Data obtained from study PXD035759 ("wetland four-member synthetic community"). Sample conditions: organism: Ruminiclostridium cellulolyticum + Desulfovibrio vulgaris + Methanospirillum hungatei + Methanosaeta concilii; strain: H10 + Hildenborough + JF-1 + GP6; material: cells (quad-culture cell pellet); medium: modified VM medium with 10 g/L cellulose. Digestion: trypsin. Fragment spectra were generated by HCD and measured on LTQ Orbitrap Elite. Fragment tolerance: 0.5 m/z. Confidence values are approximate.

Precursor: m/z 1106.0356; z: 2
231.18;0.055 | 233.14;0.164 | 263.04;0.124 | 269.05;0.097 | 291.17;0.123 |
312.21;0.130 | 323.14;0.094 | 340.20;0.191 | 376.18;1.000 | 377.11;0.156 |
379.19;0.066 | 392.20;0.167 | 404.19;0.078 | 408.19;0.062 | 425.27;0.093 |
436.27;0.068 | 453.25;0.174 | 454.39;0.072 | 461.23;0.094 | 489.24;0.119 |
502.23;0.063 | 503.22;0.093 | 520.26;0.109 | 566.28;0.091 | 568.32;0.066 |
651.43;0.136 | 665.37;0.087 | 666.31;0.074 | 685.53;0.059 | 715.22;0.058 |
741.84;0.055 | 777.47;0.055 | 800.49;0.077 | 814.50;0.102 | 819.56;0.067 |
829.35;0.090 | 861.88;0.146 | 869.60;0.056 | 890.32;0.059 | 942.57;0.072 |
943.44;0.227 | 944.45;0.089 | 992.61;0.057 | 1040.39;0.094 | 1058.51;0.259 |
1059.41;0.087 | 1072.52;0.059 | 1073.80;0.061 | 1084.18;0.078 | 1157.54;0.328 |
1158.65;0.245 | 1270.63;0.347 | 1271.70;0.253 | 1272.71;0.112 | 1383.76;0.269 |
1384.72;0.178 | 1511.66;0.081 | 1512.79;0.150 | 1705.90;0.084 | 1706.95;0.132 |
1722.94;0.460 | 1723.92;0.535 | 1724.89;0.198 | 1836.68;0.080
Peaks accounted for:
291.17	y3
376.18	b3
377.11	b3+i
392.20	y4
461.23	a4
489.24	b4
502.23	y5-H2O
503.22	y5-NH3
520.26	y5
568.32	b5-H2O
651.43	y6
800.49	a8
814.50	y7
861.88	y16²⁺
943.44	y8
944.45	y8+i
1040.39	y9-H2O or y19-H2O²⁺
1058.51	y9
1059.41	y9+i
1157.54	y10
1158.65	y10+i
1270.63	y11
1271.70	y11+i
1383.76	y12
1384.72	y12+i
1511.66	y14
1705.90	y16-NH3
1722.94	y16
1723.92	y16+i
Sequences that fit:
* LDM(+15.99)LPNGAIIVDEYMQTSGK - 99%
Modified residues: oxidation on M3; Theoretical neutral mass: 2210.0599 Da; Matched intensity: 65%; Bond coverage: 13 of 19; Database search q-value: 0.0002; Precursor neutral mass: 2210.057 Da; Stretches of unproven order: L1-M3, P5-N6, G7-A8, S18-K20